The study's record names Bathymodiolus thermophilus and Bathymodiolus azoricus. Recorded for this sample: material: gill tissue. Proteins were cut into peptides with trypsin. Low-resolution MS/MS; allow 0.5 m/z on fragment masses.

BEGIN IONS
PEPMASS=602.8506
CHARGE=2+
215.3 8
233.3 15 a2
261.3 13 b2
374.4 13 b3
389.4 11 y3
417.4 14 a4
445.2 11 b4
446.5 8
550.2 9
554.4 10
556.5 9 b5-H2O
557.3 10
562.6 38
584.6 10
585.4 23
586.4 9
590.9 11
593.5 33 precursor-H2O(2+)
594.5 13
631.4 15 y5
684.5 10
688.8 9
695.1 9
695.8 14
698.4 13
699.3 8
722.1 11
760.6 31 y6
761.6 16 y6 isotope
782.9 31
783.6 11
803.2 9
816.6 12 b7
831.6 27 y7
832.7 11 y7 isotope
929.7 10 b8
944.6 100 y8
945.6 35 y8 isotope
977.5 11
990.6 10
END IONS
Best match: FILAEEIITR
ID confidence: 99%
Calculated monoisotopic mass: 1203.6863 Da; Explained intensity: 56%; Cleavages seen: 6 of 9; Order not fixed by the main ion series: F1-I2, E6-I7, T9-R10